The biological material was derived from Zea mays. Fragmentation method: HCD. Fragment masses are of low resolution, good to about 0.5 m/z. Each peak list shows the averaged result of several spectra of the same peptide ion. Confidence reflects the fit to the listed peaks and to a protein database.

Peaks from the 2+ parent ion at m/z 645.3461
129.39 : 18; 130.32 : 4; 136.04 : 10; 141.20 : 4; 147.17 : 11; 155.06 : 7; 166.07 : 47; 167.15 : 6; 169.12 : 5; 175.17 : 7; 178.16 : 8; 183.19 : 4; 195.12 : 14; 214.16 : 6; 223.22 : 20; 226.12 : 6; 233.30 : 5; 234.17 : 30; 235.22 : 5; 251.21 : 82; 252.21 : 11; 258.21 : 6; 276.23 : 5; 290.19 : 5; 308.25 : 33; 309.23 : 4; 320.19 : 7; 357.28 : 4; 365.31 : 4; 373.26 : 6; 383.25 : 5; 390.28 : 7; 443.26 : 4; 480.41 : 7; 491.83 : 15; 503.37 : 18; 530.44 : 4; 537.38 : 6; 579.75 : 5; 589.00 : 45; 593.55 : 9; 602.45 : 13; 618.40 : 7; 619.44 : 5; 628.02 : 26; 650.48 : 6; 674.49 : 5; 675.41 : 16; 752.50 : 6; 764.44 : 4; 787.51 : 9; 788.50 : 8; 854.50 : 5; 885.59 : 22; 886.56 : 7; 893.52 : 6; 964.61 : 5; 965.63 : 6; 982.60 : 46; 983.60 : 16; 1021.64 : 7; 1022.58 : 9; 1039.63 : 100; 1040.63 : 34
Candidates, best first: {"IHGPPLGDLNEK": "99%"}
Mods: none | Molecular formula: C57H92N16O18 | Calculated mass: 1288.6776 Da | Matched intensity: 63% | Backbone bonds with an ion: 11 of 11 | Order not shown by the fragments: none
Peak annotations:
mz,ion
147.17,y1
276.23,y2
390.28,y3
503.37,y4
618.40,y5
675.41,y6
788.50,y7
885.59,y8
982.60,y9
491.83,y9^2
1039.63,y10
589.00,y11^2
251.21,b2
308.25,b3
787.51,b8
258.21,y2-18
373.26,y3-17
964.61,y9-18
965.63,y9-17
1021.64,y10-18
1022.58,y10-17
233.30,b2-18
290.19,b3-18
223.22,a2
886.56,y8 13C
983.60,y9 13C
1040.63,y10 13C